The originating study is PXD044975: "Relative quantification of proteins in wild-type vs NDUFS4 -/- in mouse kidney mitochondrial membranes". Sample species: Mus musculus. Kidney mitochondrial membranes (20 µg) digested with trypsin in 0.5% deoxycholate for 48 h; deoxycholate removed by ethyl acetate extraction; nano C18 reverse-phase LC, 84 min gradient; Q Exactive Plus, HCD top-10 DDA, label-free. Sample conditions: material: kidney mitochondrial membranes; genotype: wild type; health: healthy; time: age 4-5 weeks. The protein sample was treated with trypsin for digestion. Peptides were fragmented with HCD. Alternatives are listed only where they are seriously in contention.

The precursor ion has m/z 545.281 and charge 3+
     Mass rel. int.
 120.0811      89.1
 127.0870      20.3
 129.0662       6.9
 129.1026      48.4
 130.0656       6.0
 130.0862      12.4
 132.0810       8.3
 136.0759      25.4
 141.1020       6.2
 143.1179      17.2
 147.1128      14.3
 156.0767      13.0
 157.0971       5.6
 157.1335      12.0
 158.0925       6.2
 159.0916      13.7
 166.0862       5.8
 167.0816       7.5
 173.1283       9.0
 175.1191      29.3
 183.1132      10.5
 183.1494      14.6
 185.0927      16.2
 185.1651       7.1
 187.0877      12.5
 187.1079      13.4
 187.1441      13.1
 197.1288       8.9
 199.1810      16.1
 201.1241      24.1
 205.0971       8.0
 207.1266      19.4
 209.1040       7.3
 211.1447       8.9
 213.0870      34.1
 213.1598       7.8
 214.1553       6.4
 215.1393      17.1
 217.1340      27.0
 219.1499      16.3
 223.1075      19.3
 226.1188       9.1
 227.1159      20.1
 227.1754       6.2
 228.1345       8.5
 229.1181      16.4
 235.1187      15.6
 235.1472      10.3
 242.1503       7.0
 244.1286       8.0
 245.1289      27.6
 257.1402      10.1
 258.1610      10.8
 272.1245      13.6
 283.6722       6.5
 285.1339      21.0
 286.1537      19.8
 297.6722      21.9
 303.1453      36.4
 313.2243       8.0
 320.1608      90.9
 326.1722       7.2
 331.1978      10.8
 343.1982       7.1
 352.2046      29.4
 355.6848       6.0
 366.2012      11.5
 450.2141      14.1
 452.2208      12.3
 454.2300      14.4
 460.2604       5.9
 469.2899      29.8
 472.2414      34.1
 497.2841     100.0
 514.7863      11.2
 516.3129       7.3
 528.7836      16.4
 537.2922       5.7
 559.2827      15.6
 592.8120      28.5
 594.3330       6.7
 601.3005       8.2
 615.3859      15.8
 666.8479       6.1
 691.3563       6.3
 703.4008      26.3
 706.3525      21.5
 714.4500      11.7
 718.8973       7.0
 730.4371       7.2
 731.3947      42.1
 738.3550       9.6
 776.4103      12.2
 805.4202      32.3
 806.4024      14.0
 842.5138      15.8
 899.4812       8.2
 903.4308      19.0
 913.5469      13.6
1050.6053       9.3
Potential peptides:
1. SRPGVPHPDIQFHF	99%
Cleavages seen: 8 of 13
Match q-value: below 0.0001
Protein match: Choline dehydrogenase, mitochondrial (Chdh, Q8BJ64)
Measured neutral mass: 1632.821 Da
Stretches of unproven order: S1-V5, P8-D9
Explained peaks:
- y1 +F, 166.0862
- y2 +H, 303.1453
- y3 +F, 450.2141
- y5 +IQ, 691.3563
- y7 +PD, 903.4308
- y7^2, 452.2208
- b5, 497.2841
- b6 +P, 594.3330
- b6^2, 297.6722
- b7 +H, 731.3947
- b7^2, 366.2012
- b9^2 +PD, 472.2414
- b10^2 +I, 528.7836
- b11^2 +Q, 592.8120
- y2-H2O, 285.1339
- b2-NH3, 227.1159
- a5, 469.2899
- a7, 703.4008
- int(PDI), 326.1722
- int(PDIQ), 454.2300
- int(PDIQF), 601.3005
- int(PDIQFH), 738.3550
- imm F, 120.0811